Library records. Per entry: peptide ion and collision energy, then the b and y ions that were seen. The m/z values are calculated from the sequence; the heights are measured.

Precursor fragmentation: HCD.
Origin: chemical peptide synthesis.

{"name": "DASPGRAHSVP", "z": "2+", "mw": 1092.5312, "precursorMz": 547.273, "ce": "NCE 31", "mz_values": [116.071,187.071,215.139,274.103,396.691,440.207,489.741,820.442,879.407,978.475], "intensity_values": [4299,3501,1100,1800,4199,9999,1899,2199,2199,2199], "ion": ["y1","b2","y2","b3","b8^2+","b9^2+","b10^2+","y8","b9","b10"]}

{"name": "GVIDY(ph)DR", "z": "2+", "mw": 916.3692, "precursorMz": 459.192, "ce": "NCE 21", "mz_values": [157.097,175.119,270.181,290.146,381.147,385.208,430.681,533.176,648.203,761.287], "intensity_values": [2400,400,800,200,9999,100,100,1400,7201,8398], "ion": ["b2","y1","b3","y2","y5^2+","b4","y6^2+","y3","y4","y5"]}

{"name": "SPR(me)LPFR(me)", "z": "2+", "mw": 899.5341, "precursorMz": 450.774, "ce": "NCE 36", "mz_values": [185.092,189.135,234.650,283.176,336.203,355.209,358.732,407.258,433.256,468.293,546.340,565.346,712.414], "intensity_values": [1300,9501,600,1000,500,1200,400,800,9999,2800,8598,100,2500], "ion": ["b2","y1","b4^2+","b5^2+","y2","b3","y5^2+","y6^2+","y3","b4","y4","b5","b6"]}

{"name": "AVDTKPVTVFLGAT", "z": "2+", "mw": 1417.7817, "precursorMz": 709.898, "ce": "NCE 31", "mz_values": [120.066,171.113,191.103,248.124,286.140,361.208,387.187,406.729,456.263,508.277,515.282,529.798,586.340,614.850,711.404,812.451,911.520,1058.588,1171.672,1228.694], "intensity_values": [2800,4399,1600,600,1200,1300,2199,500,1400,600,1000,3000,600,600,600,2300,9999,7797,900,800], "ion": ["y1","b2","y2","y3","b3","y4","b4","b8^2+","b9^2+","y5","b5","b10^2+","b11^2+","b12^2+","b7","b8","b9","b10","b11","b12"]}

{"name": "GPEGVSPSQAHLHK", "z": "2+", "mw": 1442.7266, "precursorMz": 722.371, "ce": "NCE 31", "mz_values": [147.113,155.081,284.124,284.172,341.146,397.256,440.214,459.251,502.767,527.246,534.315,580.812,605.352,649.318,693.860,820.442,917.495,1004.527,1047.485,1103.596,1160.617,1289.660], "intensity_values": [1000,1899,3401,1700,1600,500,1700,800,1300,1400,800,400,500,400,400,400,7402,9999,400,1000,3601,1000], "ion": ["y1","b2","b3","y2","b4","y3","b5","y8^2+","y9^2+","b6","y4","y11^2+","y5","b13^2+","y13^2+","y7","y8","y9","b11","y10","y11","y12"]}

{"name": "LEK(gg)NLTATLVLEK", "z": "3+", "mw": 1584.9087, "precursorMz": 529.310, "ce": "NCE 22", "mz_values": [147.113,243.134,276.155,351.723,356.703,387.242,389.239,407.227,437.766,442.745,488.308,493.269,549.811,599.315,601.392,655.888,672.398,702.440,712.399,773.477,813.446,874.524,884.484,985.531], "intensity_values": [1200,2199,500,1400,1400,1100,1300,3899,900,1600,3300,1000,500,1000,3000,500,2500,6098,2800,9999,900,2500,1100,500], "ion": ["y1","b2","y2","y6^2+","b5^2+","y7^2+","y3","b6^2+","y8^2+","b7^2+","y4","b8^2+","b9^2+","b4","y5","b11^2+","y11^2+","y6","b5","y7","b6","y8","b7","b8"]}